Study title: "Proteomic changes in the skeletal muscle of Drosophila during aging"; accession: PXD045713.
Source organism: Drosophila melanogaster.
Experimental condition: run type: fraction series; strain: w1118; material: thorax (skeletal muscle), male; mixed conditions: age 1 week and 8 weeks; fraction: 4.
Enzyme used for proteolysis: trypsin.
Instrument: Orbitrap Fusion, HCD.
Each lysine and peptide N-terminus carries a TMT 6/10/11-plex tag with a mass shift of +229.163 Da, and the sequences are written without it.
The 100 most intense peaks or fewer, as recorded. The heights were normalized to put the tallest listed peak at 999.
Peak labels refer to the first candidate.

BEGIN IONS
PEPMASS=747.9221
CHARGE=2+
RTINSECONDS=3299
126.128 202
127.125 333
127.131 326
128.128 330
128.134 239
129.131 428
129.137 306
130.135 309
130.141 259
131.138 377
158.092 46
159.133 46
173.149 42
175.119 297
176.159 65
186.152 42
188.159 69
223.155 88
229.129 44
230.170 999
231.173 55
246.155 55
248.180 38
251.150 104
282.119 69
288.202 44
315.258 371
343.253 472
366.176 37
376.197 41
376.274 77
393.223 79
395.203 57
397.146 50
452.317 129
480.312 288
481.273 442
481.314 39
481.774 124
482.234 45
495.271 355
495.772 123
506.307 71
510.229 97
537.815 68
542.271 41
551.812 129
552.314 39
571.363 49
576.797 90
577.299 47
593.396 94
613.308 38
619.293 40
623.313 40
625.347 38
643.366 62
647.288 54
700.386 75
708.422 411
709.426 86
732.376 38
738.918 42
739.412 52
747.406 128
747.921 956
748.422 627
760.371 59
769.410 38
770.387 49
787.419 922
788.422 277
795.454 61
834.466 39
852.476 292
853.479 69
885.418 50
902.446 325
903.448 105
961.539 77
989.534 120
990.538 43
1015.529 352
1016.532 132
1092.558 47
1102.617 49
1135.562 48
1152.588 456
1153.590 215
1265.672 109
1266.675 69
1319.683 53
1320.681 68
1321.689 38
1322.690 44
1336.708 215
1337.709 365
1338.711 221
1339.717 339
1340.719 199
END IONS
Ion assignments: 175.119 (y1), 246.155 (y2), 393.223 (y3), 506.307 (y4), 643.366 (y5), 700.386 (y6), 787.419 (y7), 902.446 (y8), 1015.529 (y9), 1152.588 (y10), 576.797 (y10(2+)), 343.253 (b1), 480.312 (b2), 593.396 (b3), 708.422 (b4), 795.454 (b5), 852.476 (b6), 989.534 (b7), 495.271 (b7(2+)), 1102.617 (b8), 551.812 (b8(2+)), 625.347 (b9(2+)), 158.092 (y1-17), 229.129 (y2-17), 376.197 (y3-17), 769.410 (y7-18), 770.387 (y7-17), 885.418 (y8-17), 1135.562 (y10-17), 834.466 (b6-18), 315.258 (a1), 452.317 (a2), 961.539 (a7), 738.918 (precursor-18(2+)), 739.412 (precursor-17(2+)), 747.921 (precursor(2+)), 223.155 (int. HL-28), 251.150 (int. HL), 282.119 (int. SGH), 366.176 (int. HLD), 395.203 (int. SGHL), 397.146 (int. DSGH), 230.170 (tag ion), 126.128 (tag reporter), 127.125 (tag reporter), 127.131 (tag reporter), 128.128 (tag reporter), 128.134 (tag reporter), 129.131 (tag reporter), 129.137 (tag reporter), 130.135 (tag reporter), 130.141 (tag reporter), 131.138 (tag reporter), 231.173 (tag ion isotope), 481.314 (b2 isotope), 495.772 (b7(2+) isotope), 552.314 (b8(2+) isotope), 577.299 (y10(2+) isotope), 709.426 (b4 isotope), 748.422 (precursor(2+) isotope), 788.422 (y7 isotope), 853.479 (b6 isotope), 903.448 (y8 isotope), 990.538 (b7 isotope), 1016.532 (y9 isotope), 1153.590 (y10 isotope)
Proposed peptide: LHLDSGHLFAR (firm, 99%)
Chemical formula: C65[13C]4H108N19[15N]O17
Mass error: -0.6 ppm
Intensity explained: 80%
Bonds covered: 10 of 10
Neutral mass: 1493.830 Da
Order not fixed by the main ion series: none